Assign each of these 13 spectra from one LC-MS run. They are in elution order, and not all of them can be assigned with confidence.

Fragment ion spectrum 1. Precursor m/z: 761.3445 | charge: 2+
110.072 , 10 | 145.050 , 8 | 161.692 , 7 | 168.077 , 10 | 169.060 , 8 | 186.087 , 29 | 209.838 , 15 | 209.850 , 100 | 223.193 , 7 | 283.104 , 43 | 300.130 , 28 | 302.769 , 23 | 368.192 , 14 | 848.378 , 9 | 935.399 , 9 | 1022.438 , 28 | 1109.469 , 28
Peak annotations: 848.378 = y8, 935.399 = y9, 1022.438 = y10, 1109.469 = y11, 186.087 = b2, 300.130 = b3, 168.077 = b2-H2O, 169.060 = b2-NH3, 283.104 = b3-NH3
Peptide: QGNLSSSGN[Deamidated]QEGSQK
Conf.: possible
Runners-up: QGNLSSSGNQ[Deamidated]EGSQK [unlikely]; QGNLSSSGNQEGSQ[Deamidated]K [unlikely]
The doubt is over which residue is modified.

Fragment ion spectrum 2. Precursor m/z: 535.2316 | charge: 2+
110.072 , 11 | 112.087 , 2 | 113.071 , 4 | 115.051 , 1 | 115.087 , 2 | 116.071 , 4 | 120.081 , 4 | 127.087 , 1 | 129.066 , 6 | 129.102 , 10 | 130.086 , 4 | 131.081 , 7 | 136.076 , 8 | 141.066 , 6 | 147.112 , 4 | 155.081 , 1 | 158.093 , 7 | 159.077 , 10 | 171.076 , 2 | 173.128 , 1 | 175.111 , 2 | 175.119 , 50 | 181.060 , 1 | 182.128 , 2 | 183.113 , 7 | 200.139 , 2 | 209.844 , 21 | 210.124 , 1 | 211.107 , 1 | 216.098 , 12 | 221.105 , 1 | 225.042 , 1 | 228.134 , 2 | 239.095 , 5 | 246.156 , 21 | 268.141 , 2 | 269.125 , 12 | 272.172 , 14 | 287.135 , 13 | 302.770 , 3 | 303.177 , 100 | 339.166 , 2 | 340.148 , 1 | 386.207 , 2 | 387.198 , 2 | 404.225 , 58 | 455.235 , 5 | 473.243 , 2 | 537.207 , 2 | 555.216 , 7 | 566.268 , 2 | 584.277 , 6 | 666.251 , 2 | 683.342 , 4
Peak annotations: 175.119 = y1, 246.156 = y2, 303.177 = y3, 404.225 = y4, 159.077 = b2, 287.135 = b3, 386.207 = b4, 158.093 = y1-NH3, 387.198 = y4-NH3, 141.066 = b2-H2O, 269.125 = b3-H2O, 131.081 = a2, 129.066 = int. GA, 200.139 = int. QV-CO, 216.098 = int. SQ, 228.134 = int. QV, 112.087 = imm(R-NH3)
Peptide: ASQVEC[Methylthio]TGAR via the M+2 peak
Conf.: probable
Intensity explained: 67%
Bond coverage: 7 of 9
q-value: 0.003
Stretches of unproven order: A1-S2, E5-C6

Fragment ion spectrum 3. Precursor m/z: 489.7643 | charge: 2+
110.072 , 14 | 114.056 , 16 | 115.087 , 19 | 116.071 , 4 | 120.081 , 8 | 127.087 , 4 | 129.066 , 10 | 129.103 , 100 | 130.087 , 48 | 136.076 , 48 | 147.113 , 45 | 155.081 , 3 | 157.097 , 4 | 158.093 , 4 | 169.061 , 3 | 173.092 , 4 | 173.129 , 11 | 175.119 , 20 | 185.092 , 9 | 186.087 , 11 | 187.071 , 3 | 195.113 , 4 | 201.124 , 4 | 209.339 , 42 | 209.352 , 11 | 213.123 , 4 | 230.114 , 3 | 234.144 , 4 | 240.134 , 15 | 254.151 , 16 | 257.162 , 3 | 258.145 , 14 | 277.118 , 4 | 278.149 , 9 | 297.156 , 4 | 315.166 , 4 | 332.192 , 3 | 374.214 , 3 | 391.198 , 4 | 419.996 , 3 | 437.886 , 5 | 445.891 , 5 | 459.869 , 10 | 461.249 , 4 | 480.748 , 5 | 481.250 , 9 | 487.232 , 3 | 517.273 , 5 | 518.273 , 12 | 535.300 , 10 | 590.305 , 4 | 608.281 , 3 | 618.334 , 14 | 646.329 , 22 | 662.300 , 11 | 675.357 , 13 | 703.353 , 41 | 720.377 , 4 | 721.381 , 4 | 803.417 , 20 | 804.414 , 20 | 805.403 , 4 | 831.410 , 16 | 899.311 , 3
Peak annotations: 147.113 = y1, 332.192 = y3, 720.377 = y6, 258.145 = b2, 518.273 = b4, 646.329 = b5, 703.353 = b6, 831.410 = b7, 129.103 = y1-H2O, 130.087 = y1-NH3, 257.162 = y2-H2O, 315.166 = y3-NH3, 240.134 = b2-H2O, 618.334 = a5, 675.357 = a6, 803.417 = a7, 480.748 = precursor-NH3^2, 481.250 = precursor-NH3^2 13C, 721.381 = y6 13C, 804.414 = a7 13C
Peptide: EKM[Oxidation]LQGQK via the M+1 peak
Conf.: probable
Intensity explained: 52%
Bond coverage: 5 of 7
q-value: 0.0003
Stretches of unproven order: E1-K2, M3-L4

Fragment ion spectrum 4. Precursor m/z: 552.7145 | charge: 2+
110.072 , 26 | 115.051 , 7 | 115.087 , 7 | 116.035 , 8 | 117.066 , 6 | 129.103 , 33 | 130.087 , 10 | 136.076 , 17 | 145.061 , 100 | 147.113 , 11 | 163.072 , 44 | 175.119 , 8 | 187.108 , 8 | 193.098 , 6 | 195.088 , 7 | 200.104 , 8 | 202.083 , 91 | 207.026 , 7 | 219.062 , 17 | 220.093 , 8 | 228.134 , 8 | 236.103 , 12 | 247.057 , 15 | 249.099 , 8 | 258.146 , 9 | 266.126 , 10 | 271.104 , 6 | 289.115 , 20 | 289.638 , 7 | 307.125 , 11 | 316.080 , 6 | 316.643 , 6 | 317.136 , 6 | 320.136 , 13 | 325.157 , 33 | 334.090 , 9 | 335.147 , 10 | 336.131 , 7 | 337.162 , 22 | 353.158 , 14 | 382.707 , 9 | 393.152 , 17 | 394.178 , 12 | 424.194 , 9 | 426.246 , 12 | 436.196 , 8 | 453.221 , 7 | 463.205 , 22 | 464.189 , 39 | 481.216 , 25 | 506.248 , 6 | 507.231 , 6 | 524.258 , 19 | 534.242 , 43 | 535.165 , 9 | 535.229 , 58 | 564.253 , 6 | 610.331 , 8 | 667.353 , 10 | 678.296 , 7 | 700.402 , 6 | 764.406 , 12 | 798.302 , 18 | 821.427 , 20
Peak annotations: 163.072 = y2, 220.093 = y3, 307.125 = y4, 353.158 = b3, 481.216 = b5, 325.157 = b7^2, 798.302 = b8, 145.061 = y2-H2O, 202.083 = y3-H2O, 289.115 = y4-H2O, 535.165 = y6-H2O, 335.147 = b3-H2O, 336.131 = b3-NH3, 393.152 = b4-NH3, 463.205 = b5-H2O, 464.189 = b5-NH3, 534.242 = b6-H2O, 535.229 = b6-NH3, 316.643 = b7-NH3^2, 453.221 = a5, 115.051 = int. GG, 195.088 = int. HG, 200.104 = int. GAA, 219.062 = int. PC[Methylthio]-CO, 247.057 = int. PC[Methylthio], 266.126 = int. HGA, 316.080 = int. PC[Methylthio]S-H2O, 334.090 = int. PC[Methylthio]S, 337.162 = int. HGAA, 110.072 = imm(H)
Peptide: QSHGAAPC[Methylthio]SGGS
Conf.: confident
Intensity explained: 68%
Bond coverage: 6 of 11
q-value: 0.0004
Stretches of unproven order: Q1-H3, G4-A5, A6-P7, G11-S12

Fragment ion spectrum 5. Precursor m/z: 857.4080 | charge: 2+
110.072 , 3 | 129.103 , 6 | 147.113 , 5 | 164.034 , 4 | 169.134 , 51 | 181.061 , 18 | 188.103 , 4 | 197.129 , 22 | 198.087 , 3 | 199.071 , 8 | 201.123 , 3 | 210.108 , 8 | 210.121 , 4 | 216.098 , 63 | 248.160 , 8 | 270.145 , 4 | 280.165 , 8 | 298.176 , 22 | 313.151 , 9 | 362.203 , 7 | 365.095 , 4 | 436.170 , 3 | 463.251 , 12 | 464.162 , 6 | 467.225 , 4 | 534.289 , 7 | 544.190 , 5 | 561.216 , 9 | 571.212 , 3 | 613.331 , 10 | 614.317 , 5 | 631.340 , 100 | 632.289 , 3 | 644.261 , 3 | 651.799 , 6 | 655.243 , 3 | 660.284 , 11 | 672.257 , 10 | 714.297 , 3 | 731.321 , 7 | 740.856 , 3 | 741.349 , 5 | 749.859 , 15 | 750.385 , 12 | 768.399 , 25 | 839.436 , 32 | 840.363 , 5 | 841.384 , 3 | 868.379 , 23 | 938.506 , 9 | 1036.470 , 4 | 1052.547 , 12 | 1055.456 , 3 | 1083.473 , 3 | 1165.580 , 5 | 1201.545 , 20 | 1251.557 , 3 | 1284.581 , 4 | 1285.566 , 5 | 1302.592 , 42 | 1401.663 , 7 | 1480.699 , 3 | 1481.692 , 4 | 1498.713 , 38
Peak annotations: 147.113 = y1, 248.160 = y2, 362.203 = y3, 463.251 = y4, 534.289 = y5, 631.340 = y6, 768.399 = y7, 839.436 = y8, 938.506 = y9, 1052.547 = y10, 1201.545 = y11, 1302.592 = y12, 651.799 = y12^2, 1401.663 = y13, 1498.713 = y14, 749.859 = y14^2, 216.098 = b2, 313.151 = b3, 1083.473 = b10, 1251.557 = b12, 129.103 = y1-H2O, 613.331 = y6-H2O, 614.317 = y6-NH3, 750.385 = y7-H2O, 1284.581 = y12-H2O, 1285.566 = y12-NH3, 1480.699 = y14-H2O, 1481.692 = y14-NH3, 740.856 = y14-H2O^2, 741.349 = y14-NH3^2, 198.087 = b2-H2O, 199.071 = b2-NH3, 188.103 = a2, 169.134 = int. PV-CO, 197.129 = int. PV, 201.123 = int. VT, 270.145 = int. PAT, 280.165 = int. PVT-H2O, 298.176 = int. PVT, 365.095 = int. TC[Methylthio]N, 464.162 = int. VTC[Methylthio]N, 561.216 = int. PVTC[Methylthio]N, 660.284 = int. PVTC[Methylthio]NV, 110.072 = imm(H)
Peptide: SQPVTC[Methylthio]NVAHPATNTK
Conf.: confident
Intensity explained: 84%
Bond coverage: 14 of 15
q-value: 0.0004
Stretches of unproven order: S1-Q2

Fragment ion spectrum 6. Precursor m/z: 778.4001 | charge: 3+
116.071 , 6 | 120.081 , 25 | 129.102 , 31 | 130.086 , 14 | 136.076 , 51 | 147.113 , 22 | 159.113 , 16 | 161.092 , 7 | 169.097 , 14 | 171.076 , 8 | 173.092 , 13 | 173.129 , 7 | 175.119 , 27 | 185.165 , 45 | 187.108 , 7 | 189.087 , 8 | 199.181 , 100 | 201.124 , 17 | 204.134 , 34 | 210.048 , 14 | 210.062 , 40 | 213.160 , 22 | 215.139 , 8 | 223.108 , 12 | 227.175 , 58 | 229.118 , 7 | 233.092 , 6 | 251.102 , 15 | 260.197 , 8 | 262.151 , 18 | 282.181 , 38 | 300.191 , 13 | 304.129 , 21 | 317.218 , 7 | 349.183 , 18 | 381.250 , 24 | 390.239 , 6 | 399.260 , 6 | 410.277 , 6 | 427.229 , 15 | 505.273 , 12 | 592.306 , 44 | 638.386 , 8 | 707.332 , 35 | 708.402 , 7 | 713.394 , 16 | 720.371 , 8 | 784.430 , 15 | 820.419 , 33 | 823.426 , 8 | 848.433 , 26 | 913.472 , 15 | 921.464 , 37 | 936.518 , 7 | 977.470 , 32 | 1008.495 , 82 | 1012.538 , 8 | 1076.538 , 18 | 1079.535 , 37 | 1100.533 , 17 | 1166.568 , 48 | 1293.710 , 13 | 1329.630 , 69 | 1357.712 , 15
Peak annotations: 147.113 = y1, 204.134 = y2, 317.218 = y3, 159.113 = y3^2, 720.371 = y7, 848.433 = y9, 977.470 = y10, 1076.538 = y11, 1357.712 = y14, 213.160 = b2, 300.191 = b3, 399.260 = b4, 129.102 = y1-H2O, 130.086 = y1-NH3, 187.108 = y2-NH3, 713.394 = y8-CH4SO, 784.430 = y9-CH4SO, 913.472 = y10-CH4SO, 1012.538 = y11-CH4SO, 1293.710 = y14-CH4SO, 1008.495 = y20-H2O^2, 282.181 = b3-H2O, 381.250 = b4-H2O, 185.165 = a2, 410.277 = int. KPAI, 427.229 = int. PSNK
Peptide: VLSVC[Trioxidation]PSNKPAIVEAGGM[Oxidation]QALGK
Conf.: likely

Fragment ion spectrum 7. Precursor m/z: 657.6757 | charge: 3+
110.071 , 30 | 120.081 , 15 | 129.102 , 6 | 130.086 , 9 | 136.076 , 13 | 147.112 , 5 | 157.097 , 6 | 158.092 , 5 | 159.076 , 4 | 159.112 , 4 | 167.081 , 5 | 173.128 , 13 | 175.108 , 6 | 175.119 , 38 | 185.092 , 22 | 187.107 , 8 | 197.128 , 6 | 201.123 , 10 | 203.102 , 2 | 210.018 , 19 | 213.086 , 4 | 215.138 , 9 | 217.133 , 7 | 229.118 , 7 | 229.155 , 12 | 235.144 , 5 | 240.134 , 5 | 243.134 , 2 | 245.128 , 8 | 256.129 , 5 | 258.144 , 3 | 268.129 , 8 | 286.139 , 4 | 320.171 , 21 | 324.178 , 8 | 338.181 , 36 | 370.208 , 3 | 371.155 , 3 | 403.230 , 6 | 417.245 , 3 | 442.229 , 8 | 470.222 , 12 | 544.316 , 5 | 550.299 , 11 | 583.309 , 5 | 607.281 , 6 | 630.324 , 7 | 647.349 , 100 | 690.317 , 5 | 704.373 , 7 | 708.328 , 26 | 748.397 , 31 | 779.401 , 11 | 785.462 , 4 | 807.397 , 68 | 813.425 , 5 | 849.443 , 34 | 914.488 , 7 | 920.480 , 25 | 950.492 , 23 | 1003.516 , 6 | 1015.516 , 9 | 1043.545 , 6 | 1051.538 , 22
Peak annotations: 175.119 = y1, 403.230 = y3, 550.299 = y4, 647.349 = y5, 324.178 = y5^2, 748.397 = y6, 849.443 = y7, 950.492 = y8, 1051.538 = y9, 201.123 = b2, 338.181 = b3, 708.328 = b7, 807.397 = b8, 920.480 = b9, 158.092 = y1-NH3, 630.324 = y5-NH3, 320.171 = b3-H2O, 690.317 = b7-H2O, 1003.516 = b10-H2O, 173.128 = a2, 779.401 = a8, 129.102 = int. GV-CO, 157.097 = int. GV, 159.076 = int. TG, 175.108 = int. TT-CO, 185.092 = int. PD-CO, 197.128 = int. IT-H2O, 203.102 = int. TT, 213.086 = int. PD, 215.138 = int. IT, 217.133 = int. PF-CO, 229.118 = int. LD, 240.134 = int. TGV-H2O, 245.128 = int. PF, 258.144 = int. TGV, 371.155 = int. PDTG, 470.222 = int. PDTGV, 583.309 = int. PDTGVI, 110.071 = imm(H), 120.081 = imm(F)
Peptide: SIHPDTGVITTTTPFLDR
Conf.: confident
Intensity explained: 80%
Bond coverage: 12 of 17
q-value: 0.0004
Stretches of unproven order: S1-I2, P4-G7, L16-D17

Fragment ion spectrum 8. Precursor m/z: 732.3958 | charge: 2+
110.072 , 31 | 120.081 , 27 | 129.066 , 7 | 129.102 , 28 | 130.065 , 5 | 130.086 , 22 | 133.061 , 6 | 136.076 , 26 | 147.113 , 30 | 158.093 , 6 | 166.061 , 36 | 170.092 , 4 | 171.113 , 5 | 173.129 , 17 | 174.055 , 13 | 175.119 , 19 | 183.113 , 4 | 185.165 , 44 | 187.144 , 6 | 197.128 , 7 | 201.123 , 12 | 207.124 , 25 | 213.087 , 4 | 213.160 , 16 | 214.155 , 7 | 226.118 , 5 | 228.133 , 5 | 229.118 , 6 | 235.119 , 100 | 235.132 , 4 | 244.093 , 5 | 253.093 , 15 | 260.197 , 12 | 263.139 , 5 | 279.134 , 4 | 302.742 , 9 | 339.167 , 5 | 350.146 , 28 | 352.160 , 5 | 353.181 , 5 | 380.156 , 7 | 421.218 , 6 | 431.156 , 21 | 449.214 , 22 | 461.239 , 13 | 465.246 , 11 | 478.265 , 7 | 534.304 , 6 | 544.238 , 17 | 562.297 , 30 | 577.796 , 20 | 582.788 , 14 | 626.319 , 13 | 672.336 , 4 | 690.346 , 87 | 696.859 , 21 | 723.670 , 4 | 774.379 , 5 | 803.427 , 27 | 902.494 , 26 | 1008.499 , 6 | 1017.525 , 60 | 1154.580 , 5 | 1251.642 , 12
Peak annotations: 147.113 = y1, 260.197 = y2, 478.265 = y3, 690.346 = y5, 803.427 = y6, 902.494 = y7, 1017.525 = y8, 1154.580 = y9, 577.796 = y9^2, 1251.642 = y10, 626.319 = y10^2, 213.160 = b2, 562.297 = b5, 129.102 = y1-H2O, 130.086 = y1-NH3, 461.239 = y3-NH3, 672.336 = y5-H2O, 185.165 = a2, 534.304 = a5, 207.124 = int. PH-CO, 213.087 = int. PD, 235.119 = int. PH, 253.093 = int. HD, 350.146 = int. PHD, 352.160 = int. HDV, 431.156 = int. PDW[Dioxidation], 449.214 = int. PHDV, 465.246 = int. HDVL, 544.238 = int. LPDW[Dioxidation], 110.072 = imm(H)
Peptide: VIPHDVLPDW[Dioxidation]LK
Conf.: probable
Intensity explained: 70%
Bond coverage: 9 of 11
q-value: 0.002
Stretches of unproven order: V1-I2, P8-D9

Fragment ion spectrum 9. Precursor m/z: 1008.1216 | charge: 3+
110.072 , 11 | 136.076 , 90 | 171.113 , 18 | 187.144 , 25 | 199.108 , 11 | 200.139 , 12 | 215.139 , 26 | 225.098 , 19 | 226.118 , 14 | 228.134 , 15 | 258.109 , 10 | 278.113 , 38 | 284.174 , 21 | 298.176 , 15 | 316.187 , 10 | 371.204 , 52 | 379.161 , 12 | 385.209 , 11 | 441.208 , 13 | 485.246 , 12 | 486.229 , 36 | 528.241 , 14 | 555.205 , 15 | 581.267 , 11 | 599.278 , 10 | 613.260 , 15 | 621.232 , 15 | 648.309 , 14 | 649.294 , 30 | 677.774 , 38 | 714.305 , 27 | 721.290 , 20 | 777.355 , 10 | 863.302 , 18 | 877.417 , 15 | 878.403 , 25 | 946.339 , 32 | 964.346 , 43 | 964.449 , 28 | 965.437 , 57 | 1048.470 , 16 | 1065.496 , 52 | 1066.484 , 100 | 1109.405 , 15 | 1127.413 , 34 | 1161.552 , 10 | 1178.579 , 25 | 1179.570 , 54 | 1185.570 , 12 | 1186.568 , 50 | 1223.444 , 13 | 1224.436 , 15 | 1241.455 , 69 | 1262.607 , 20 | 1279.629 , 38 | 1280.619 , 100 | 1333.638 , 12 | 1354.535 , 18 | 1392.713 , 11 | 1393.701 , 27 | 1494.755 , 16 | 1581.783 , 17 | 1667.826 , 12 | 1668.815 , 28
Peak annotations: 284.174 = y2, 371.204 = y3, 486.229 = y4, 649.294 = y5, 777.355 = y6, 878.403 = y7, 965.437 = y8, 1066.484 = y9, 1179.570 = y10, 1280.619 = y11, 1393.701 = y12, 1494.755 = y13, 1581.783 = y14, 1668.815 = y15, 199.108 = b2, 441.208 = b4, 528.241 = b5, 599.278 = b6, 714.305 = b7, 863.302 = b8, 964.346 = b9, 1127.413 = b10, 1241.455 = b11, 1354.535 = b12, 1048.470 = y9-H2O, 1161.552 = y10-H2O, 1262.607 = y11-H2O, 581.267 = b6-H2O, 946.339 = b9-H2O, 1109.405 = b10-H2O, 1223.444 = b11-H2O, 1224.436 = b11-NH3, 171.113 = a2, 187.144 = int. TL-CO, 200.139 = int. NL-CO, 215.139 = int. TL, 225.098 = int. SH, 228.134 = int. NL, 278.113 = int. YN, 298.176 = int. TLT-H2O, 316.187 = int. TLT, 379.161 = int. TYN, 110.072 = imm(H), 136.076 = imm(Y)
Peptide: PTQNSADC[Methylthio]TYNLSSTLTLTSTQYN[Deamidated]SHK
Conf.: possible
Runners-up: TPQNSADC[Methylthio]TYNLSSTLTLTSTQYN[Deamidated]SHK [unlikely]; TPQNSADC[Methylthio]TYNLSSTLTLTSTQ[Deamidated]YNSHK [unlikely]

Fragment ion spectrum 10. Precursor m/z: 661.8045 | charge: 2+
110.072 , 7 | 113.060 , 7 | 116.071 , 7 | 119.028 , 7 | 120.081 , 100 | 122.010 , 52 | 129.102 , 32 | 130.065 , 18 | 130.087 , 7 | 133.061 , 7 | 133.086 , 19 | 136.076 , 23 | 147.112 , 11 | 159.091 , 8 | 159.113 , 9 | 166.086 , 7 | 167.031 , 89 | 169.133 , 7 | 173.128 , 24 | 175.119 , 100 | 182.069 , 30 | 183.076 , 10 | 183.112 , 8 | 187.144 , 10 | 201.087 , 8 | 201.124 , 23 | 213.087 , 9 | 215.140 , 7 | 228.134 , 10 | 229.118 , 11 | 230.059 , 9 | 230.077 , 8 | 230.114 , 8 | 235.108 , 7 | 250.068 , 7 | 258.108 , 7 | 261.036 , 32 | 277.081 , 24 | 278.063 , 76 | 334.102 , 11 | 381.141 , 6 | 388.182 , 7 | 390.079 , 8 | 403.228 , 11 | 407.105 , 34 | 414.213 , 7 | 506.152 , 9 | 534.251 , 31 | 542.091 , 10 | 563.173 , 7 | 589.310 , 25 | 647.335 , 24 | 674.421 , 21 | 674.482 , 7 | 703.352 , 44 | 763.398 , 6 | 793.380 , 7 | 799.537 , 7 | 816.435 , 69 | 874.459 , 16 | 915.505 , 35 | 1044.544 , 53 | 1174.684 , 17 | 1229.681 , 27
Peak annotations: 175.119 = y1, 403.228 = y3, 589.310 = y4, 703.352 = y5, 816.435 = y6, 915.505 = y7, 1044.544 = y8, 278.063 = b2, 407.105 = b3, 261.036 = b2-NH3, 390.079 = b3-NH3, 122.010 = a1, 250.068 = a2, 201.124 = int. EV-CO, 228.134 = int. IN, 229.118 = int. EV, 230.114 = int. QE-CO, 258.108 = int. QE, 414.213 = int. INW, 159.091 = imm(W)
Peptide: C[Methylthio]QEVINWLDR via the M+1 peak
Conf.: confident
Intensity explained: 46%
Bond coverage: 7 of 9
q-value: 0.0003
Stretches of unproven order: C1-Q2, L8-D9

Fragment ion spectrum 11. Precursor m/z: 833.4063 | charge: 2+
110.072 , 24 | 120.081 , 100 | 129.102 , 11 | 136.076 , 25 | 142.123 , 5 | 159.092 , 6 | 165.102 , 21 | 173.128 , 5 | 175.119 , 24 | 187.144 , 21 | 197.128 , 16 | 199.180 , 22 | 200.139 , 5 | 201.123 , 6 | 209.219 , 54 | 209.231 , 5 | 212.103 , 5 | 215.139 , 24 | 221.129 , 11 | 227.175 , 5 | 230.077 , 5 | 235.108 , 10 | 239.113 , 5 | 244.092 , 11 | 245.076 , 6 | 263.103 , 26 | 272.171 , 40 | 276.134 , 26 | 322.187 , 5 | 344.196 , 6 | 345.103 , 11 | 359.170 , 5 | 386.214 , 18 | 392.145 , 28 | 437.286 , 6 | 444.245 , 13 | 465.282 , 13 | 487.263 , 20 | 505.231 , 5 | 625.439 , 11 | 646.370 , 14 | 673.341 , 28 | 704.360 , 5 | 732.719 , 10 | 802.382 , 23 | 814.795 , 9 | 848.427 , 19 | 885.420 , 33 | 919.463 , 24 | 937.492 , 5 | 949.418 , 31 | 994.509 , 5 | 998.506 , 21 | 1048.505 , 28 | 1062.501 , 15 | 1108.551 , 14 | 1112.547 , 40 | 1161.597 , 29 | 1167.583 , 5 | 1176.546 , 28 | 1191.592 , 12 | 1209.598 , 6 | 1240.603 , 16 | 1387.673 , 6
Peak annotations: 175.119 = y1, 272.171 = y2, 386.214 = y3, 487.263 = y4, 673.341 = y5, 802.382 = y6, 949.418 = y7, 1062.501 = y8, 1176.546 = y9, 215.139 = b2, 885.420 = y7-CH4SO, 998.506 = y8-CH4SO, 1112.547 = y9-CH4SO, 1240.603 = y10-CH4SO, 1387.673 = y11-CH4SO, 197.128 = b2-H2O, 344.196 = b3-H2O, 187.144 = a2, 120.081 = imm(F), 159.092 = imm(W)
Peptide: LTFQNLM[Oxidation]EWTNPR
Conf.: likely

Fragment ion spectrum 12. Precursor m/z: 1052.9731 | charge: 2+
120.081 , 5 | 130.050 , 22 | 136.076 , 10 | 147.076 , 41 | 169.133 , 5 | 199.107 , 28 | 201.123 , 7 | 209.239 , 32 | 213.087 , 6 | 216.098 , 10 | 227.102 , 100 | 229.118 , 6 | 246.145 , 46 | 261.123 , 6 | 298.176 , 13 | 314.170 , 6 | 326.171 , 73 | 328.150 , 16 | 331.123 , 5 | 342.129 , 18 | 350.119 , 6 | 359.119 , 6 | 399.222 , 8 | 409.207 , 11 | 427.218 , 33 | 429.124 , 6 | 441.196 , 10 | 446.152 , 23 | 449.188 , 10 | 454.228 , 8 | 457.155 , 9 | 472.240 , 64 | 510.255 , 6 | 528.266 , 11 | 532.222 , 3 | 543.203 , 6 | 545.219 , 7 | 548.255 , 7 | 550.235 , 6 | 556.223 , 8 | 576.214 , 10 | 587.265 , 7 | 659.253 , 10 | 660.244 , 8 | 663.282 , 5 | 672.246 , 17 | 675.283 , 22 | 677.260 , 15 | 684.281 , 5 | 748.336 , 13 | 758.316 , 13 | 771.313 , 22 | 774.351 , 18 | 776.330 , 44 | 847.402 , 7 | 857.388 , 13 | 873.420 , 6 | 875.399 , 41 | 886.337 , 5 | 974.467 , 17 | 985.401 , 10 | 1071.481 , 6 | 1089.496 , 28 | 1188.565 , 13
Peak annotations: 147.076 = y1, 246.145 = y2, 472.240 = y4, 587.265 = y5, 199.107 = b2, 328.150 = b3, 427.218 = b4, 528.266 = b5, 677.260 = b6, 776.330 = b7, 875.399 = b8, 974.467 = b9, 1089.496 = b10, 1188.565 = b11, 130.050 = y1-NH3, 229.118 = y2-NH3, 454.228 = y4-H2O, 684.281 = y6-H2O, 409.207 = b4-H2O, 510.255 = b5-H2O, 659.253 = b6-H2O, 758.316 = b7-H2O, 857.388 = b8-H2O, 1071.481 = b10-H2O, 399.222 = a4, 748.336 = a7, 847.402 = a8, 201.123 = int. VT, 213.087 = int. DP, 216.098 = int. SQ, 227.102 = int. PE, 314.170 = int. VVD, 326.171 = int. PEV, 331.123 = int. SQD, 342.129 = int. DPE, 350.119 = int. VTC[Methylthio], 359.119 = int. QDD, 441.196 = int. DPEV, 446.152 = int. SQDD, 449.188 = int. VTC[Methylthio]V, 457.155 = int. DDPE, 576.214 = int. PEVTC[Methylthio], 675.283 = int. PEVTC[Methylthio]V
Peptide: TPEVTC[Methylthio]VVVDVSQDDPEVQ
Conf.: confident
Intensity explained: 80%
Bond coverage: 14 of 18
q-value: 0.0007
Stretches of unproven order: T1-P2, S12-D14, P16-E17

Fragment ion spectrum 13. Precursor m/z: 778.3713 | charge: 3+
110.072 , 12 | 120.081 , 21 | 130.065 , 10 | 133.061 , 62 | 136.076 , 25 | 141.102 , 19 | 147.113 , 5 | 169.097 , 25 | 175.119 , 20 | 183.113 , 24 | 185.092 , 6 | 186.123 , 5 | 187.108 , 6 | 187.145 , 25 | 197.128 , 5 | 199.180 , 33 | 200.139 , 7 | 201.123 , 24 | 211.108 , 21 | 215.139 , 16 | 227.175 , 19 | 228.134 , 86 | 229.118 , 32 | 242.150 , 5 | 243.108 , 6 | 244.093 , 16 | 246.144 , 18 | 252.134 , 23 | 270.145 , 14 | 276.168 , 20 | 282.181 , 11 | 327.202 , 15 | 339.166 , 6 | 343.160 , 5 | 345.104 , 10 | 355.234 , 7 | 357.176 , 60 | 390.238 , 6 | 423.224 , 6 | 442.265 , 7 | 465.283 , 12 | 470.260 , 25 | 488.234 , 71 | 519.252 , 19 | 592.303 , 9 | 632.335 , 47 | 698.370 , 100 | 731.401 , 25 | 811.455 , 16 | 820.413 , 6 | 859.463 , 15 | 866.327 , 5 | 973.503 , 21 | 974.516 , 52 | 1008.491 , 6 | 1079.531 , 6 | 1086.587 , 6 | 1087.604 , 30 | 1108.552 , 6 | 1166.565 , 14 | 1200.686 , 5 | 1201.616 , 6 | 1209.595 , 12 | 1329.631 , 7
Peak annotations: 175.119 = y1, 276.168 = y2, 519.252 = y4, 632.335 = y5, 731.401 = y6, 859.463 = y7, 973.503 = y8, 1086.587 = y9, 1201.616 = y10, 228.134 = b2, 327.202 = b3, 592.303 = y10-H2O^2, 211.108 = b2-NH3, 200.139 = a2, 339.166 = int. LNE-H2O, 343.160 = int. NVE, 357.176 = int. LNE
Peptide: LNVEVDAAPAVDLNQVLNETR + an iron(III) ion in place of three protons (+52.911 Da) (site open)
Conf.: probable

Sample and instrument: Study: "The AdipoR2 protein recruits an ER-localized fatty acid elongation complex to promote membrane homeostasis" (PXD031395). The study covers Caenorhabditis elegans and Homo sapiens. Sample details: strain: HEK293; material: cells; genotype: HA::AdipoR2 stable expression; extract: anti-HA immunoprecipitate; method: Q Exactive HF, HCD. The peptides come from proteins digested with trypsin. Fragmentation by HCD.